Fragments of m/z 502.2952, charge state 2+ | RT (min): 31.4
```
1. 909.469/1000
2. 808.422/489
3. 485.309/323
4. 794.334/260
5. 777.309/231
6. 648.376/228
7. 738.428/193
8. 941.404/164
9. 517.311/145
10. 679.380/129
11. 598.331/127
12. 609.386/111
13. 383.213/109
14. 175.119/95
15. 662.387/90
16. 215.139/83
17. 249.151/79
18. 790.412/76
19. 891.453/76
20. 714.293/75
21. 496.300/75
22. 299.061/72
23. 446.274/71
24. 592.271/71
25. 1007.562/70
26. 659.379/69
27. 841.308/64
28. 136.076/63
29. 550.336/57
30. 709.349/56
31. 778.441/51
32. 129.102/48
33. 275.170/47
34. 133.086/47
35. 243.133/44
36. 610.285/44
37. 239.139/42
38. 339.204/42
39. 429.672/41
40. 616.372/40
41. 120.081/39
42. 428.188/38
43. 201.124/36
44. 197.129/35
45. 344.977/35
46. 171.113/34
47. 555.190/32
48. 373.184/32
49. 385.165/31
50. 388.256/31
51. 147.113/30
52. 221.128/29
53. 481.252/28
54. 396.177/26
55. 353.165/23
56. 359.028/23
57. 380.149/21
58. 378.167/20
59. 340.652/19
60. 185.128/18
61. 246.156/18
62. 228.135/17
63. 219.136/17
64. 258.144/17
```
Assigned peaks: [(147.113, "y1 +K"), (275.170, "y3 +GA"), (388.256, "y4 +L"), (485.309, "y5 +P"), (648.376, "y6 +Y"), (243.133, "b2 +EI"), (129.102, "y1-H2O"), (201.124, "y2-NH3"), (258.144, "y3-NH3"), (215.139, "a2"), (136.076, "imm(Y)")]
Possible peptides:
1. EIIYPLGAK - 99%
Calculated mass: 1002.5750 Da
Share of listed intensity explained: 16%
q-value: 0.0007
Organism: Chlamydomonas reinhardtii
Neutral mass: 1002.576 Da

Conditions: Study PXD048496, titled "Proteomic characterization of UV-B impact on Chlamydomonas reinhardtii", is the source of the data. Origin (species): Chlamydomonas reinhardtii. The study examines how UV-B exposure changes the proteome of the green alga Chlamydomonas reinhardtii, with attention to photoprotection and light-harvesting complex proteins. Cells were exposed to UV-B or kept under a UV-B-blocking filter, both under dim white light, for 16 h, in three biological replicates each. Sample details: material: cells, membrane-enriched pellet; treatment: control (UV-B blocked); time: 16 h; medium: High Salt Medium. Digestion of the proteins employed trypsin. The instrument in this experiment was Q Exactive HF.